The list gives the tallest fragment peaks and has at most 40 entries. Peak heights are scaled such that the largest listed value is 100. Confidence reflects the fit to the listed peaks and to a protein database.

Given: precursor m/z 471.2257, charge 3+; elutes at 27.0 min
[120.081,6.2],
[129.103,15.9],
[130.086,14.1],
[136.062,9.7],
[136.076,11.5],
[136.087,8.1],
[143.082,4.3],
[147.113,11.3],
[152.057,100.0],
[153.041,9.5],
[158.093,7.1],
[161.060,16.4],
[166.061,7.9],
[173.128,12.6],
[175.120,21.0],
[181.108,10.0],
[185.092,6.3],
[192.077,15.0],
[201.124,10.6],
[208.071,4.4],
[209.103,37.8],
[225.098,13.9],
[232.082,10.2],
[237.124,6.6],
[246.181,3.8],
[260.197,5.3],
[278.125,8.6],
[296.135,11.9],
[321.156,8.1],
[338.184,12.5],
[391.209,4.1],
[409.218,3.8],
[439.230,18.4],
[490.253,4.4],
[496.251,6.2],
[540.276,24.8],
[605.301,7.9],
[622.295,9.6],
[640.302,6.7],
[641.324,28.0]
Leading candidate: AHSLSGSMTTTYR
Assignment confidence: 99%
Other contenders: nothing close
Formula: C58H94N18O21S; Calculated monoisotopic mass: 1410.6562 Da; Error: -0.6 ppm; Explained intensity: 50%; Bonds covered: 10 of 12; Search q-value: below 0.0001; Species: Proteus mirabilis; Neutral mass: 1410.655 Da; Stretches of unproven order: A1-H2, G6-S7
Identified fragments: 136.08 -> Y immonium, 158.09 -> y1-NH3, 173.13 -> internal SL-CO, 175.12 -> y1, 181.11 -> a2, 201.12 -> internal SL, 209.10 -> b2, 225.10 -> internal HS, 278.13 -> b3-H2O, 296.14 -> b3, 321.16 -> y2-NH3, 338.18 -> y2, 391.21 -> b4-H2O, 409.22 -> b4, 439.23 -> y3, 496.25 -> b5, 540.28 -> y4, 622.30 -> b7-H2O, 640.30 -> b7, 641.32 -> y5

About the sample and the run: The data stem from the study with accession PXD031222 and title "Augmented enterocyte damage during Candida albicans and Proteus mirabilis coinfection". Species listed for the study: Candida albicans and Proteus mirabilis HI4320. Conditions of this sample: strain: HI4320; medium: KBM cell culture medium; treatment: none (unconditioned medium); time: 5 h. The sample was digested using trypsin. The experiment used Q Exactive HF as its mass spectrometer.